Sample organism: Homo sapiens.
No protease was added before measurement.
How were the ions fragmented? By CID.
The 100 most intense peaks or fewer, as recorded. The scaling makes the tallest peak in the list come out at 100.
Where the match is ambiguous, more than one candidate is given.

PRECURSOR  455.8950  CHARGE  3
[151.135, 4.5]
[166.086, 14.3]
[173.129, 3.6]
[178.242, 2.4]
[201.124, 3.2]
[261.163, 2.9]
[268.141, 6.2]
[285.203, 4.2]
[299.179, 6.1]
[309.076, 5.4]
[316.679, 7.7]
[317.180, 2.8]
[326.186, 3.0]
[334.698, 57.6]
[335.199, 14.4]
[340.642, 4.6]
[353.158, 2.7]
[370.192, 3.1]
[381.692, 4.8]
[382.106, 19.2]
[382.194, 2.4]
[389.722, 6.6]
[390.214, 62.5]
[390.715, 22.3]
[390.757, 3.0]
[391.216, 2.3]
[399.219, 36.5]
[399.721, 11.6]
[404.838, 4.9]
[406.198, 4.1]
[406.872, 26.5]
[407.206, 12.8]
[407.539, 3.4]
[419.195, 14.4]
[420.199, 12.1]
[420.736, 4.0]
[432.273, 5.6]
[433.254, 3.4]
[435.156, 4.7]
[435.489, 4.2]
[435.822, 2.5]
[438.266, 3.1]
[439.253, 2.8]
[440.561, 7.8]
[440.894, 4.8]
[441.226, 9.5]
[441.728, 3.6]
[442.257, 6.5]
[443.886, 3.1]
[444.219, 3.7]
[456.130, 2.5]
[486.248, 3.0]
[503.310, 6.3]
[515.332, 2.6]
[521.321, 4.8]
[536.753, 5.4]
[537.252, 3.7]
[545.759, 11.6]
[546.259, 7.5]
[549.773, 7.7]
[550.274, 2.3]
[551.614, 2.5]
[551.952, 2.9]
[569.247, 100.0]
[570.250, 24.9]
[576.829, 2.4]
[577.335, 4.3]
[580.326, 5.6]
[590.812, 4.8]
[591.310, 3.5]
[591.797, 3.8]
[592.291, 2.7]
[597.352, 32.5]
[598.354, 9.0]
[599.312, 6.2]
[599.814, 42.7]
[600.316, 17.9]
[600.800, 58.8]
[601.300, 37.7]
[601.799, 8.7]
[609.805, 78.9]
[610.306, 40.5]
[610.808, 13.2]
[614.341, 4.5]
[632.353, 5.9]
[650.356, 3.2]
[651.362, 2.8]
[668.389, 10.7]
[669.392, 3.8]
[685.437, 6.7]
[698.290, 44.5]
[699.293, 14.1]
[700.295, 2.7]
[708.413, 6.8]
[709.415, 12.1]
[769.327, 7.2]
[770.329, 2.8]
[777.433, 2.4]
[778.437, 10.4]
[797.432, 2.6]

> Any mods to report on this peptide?
Reportable modification: yes; cyclisation to pyroglutamate on the N-terminus.

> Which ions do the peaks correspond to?
- 166.086: y1
- 268.141: b2
- 285.203: internal RK
- 299.179: y4 2+
- 326.186: y5-NH3 2+
- 334.698: y5 2+
- 335.199: y5 2+ 13C
- 340.642: b5-H2O 2+
- 390.214: y6-H2O 2+
- 390.715: y6-H2O 2+ 13C
- 391.216: y6-H2O 2+ 13C2
- 399.219: y6 2+
- 399.721: y6 2+ 13C
- 432.273: y3-H2O
- 433.254: y3-NH3
- 503.310: internal AFRK
- 536.753: b8 2+
- 537.252: b8 2+ 13C
- 549.773: y8 2+
- 550.274: y8 2+ 13C
- 569.247: b4
- 570.250: b4 13C
- 580.326: y4-NH3
- 591.797: b9-H2O 2+
- 597.352: y4
- 598.354: y4 13C
- 600.800: b9 2+
- 601.300: b9 2+ 13C
- 601.799: b9 2+ 13C2
- 668.389: y5
- 669.392: y5 13C
- 698.290: b5
- 699.293: b5 13C
- 700.295: b5 13C2
- 769.327: b6
- 770.329: b6 13C
- 797.432: y6

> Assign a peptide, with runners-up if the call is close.
[-17.0265]-QRWDEAFRKF 99%

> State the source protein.
DNA repair nuclease/redox regulator APEX1 (APEX1, P27695), residues 186 to 195.